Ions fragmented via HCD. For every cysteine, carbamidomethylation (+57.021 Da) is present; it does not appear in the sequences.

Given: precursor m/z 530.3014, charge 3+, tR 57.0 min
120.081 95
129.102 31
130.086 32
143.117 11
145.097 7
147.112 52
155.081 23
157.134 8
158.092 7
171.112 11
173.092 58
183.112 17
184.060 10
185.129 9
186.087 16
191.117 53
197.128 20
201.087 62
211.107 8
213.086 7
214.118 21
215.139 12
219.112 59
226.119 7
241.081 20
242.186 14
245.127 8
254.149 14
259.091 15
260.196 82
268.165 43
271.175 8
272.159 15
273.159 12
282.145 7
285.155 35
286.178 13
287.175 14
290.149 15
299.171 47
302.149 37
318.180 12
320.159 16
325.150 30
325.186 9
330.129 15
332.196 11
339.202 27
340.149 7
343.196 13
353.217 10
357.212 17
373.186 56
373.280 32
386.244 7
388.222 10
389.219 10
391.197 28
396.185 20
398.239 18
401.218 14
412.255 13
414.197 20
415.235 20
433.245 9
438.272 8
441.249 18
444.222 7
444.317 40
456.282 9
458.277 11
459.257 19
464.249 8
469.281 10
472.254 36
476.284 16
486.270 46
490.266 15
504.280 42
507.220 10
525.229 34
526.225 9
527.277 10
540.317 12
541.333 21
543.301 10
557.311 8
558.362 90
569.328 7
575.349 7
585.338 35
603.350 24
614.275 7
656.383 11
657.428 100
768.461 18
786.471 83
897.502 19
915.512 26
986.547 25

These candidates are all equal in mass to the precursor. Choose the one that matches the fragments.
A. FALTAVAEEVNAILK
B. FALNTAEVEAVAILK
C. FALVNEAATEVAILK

Answer A: FALTAVAEEVNAILK.

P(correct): 0.99
What each peak is: immonium F (120.081), y1-H2O+ (129.102), y1-NH3+ (130.086), internal-AV-CO (143.117), internal-TA-CO (145.097), y1+ (147.112), internal-TA-H2O (155.081), internal-AL-CO (157.134), internal-NA-CO (158.092), internal-AV (171.112), internal-TA (173.092), internal-AL (185.129), internal-NA (186.087), a2+ (191.117), internal-LT-H2O (197.128), internal-AE (201.087), internal-VN (214.118), internal-LT (215.139), b2+ (219.112), internal-EE-H2O (241.081), y2-H2O+ (242.186), internal-TAV-H2O (254.149), internal-EE (259.091), y2+ (260.196), internal-TAV (272.159), internal-VNA (285.155), internal-NAI (299.171), internal-AEE (330.129), b3+ (332.196), internal-TAVA (343.196), internal-ALTA (357.212), y3+ (373.280), internal-VNAI (398.239), internal-NAIL (412.255), internal-EVNA (414.197), b4-H2O+ (415.235), b4+ (433.245), y4+ (444.317), a5+ (476.284), b5-H2O+ (486.270), b5+ (504.280), y5-NH3+ (541.333), y5+ (558.362), b6-H2O+ (585.338), b6+ (603.350), y6+ (657.428), y7-H2O+ (768.461), y7+ (786.471), y8-H2O+ (897.502), y8+ (915.512), y9+ (986.547)